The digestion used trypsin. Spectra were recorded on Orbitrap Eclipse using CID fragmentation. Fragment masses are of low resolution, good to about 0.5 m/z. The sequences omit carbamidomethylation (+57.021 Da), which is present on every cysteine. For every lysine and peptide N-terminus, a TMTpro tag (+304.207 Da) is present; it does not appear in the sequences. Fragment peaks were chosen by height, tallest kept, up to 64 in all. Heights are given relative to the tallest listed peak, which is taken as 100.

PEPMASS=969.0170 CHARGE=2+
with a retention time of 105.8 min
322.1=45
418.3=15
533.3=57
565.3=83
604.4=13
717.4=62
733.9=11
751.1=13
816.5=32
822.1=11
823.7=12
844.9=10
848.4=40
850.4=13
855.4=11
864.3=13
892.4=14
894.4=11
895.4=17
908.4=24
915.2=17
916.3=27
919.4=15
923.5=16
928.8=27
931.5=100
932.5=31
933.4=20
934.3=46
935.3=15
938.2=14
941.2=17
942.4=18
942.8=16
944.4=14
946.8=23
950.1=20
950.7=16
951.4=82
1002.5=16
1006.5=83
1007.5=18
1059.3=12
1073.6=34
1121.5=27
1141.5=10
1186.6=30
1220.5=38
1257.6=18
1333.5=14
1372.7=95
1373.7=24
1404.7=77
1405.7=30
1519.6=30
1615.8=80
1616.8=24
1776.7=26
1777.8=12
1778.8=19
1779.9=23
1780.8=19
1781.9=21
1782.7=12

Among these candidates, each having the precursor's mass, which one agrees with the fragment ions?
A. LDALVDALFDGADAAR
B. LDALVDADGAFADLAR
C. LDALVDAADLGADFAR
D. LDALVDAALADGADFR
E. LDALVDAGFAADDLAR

D
Matched fragment ions of the b and y series: 15 for A, 14 for B, 16 for C, 23 for D and 15 for E.

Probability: 0.99
Annotated peaks: 931.5 (b(6)); 1372.7 (b(11)); 1006.5 (y(10)); 565.3 (y(5)); 1615.8 (b(14)); 1404.7 (y(14)); 717.4 (b(4)); 533.3 (b(2)); 322.1 (y(2)); 1220.5 (y(12)); 1073.6 (b(8)); 816.5 (b(5)); 932.5 (b(6) isotope); 1405.7 (y(14) isotope); 1186.6 (b(9)); 1519.6 (y(15)); 1121.5 (y(11)); 1616.8 (b(14) isotope); 1373.7 (b(11) isotope); 1257.6 (b(10)); 1007.5 (y(10) isotope); 1002.5 (b(7)); 418.3 (b(1)); 1333.5 (y(13)); 864.3 (y(8)); 604.4 (b(3))